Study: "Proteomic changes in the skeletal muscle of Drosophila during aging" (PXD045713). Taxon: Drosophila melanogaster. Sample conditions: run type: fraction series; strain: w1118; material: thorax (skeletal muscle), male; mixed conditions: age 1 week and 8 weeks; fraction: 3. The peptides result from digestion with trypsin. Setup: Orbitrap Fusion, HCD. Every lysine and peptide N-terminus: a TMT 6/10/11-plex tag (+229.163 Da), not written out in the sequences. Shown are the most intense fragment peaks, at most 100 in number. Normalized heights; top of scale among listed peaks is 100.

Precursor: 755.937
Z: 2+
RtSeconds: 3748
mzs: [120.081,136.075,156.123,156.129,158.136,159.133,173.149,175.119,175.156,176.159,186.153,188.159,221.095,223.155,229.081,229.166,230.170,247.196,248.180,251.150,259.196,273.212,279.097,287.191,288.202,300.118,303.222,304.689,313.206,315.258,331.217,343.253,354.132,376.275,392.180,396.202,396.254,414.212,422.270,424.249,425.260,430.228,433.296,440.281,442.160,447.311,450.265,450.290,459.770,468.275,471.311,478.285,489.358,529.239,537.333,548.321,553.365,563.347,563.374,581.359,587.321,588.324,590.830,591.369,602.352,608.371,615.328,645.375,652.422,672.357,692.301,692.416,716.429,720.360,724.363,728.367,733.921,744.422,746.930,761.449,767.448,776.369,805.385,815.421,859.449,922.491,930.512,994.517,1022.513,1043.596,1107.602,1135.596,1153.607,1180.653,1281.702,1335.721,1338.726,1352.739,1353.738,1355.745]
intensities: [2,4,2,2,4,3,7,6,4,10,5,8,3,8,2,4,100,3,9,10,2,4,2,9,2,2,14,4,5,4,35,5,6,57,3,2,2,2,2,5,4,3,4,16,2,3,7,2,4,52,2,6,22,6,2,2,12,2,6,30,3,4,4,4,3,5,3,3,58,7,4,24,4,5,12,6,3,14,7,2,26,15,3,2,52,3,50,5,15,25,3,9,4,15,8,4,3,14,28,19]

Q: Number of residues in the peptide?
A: Length: 8 residues.

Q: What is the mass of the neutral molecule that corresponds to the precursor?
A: A neutral mass of 1509.859 Da follows from (m/z − 1.00728) × 2.

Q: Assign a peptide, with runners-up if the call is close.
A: THLYDYLK, 99%

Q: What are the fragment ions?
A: 136.075 -> imm. Y, 223.155 -> HL-CO internal, 230.170 -> intact tag, 251.150 -> HL internal, 279.097 -> YD internal, 303.222 -> a1, 331.217 -> b1, 376.275 -> y1, 392.180 -> LYD internal, 414.212 -> HLY internal, 430.228 -> b5²⁺, 440.281 -> a2, 442.160 -> YDY internal, 450.265 -> b2-H2O, 468.275 -> b2, 489.358 -> y2, 529.239 -> HLYD internal, 553.365 -> a3, 563.347 -> b3-H2O, 581.359 -> b3, 590.830 -> y7²⁺, 652.422 -> y3, 716.429 -> a4, 744.422 -> b4, 746.930 -> prec-H2O²⁺, 767.448 -> y4, 859.449 -> b5, 930.512 -> y5, 994.517 -> a6, 1022.513 -> b6, 1043.596 -> y6, 1107.602 -> a7, 1135.596 -> b7, 1180.653 -> y7

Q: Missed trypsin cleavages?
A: Missed sites: 0.

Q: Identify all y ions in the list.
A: y1, y2, y3, y4, y5, y6 and y7.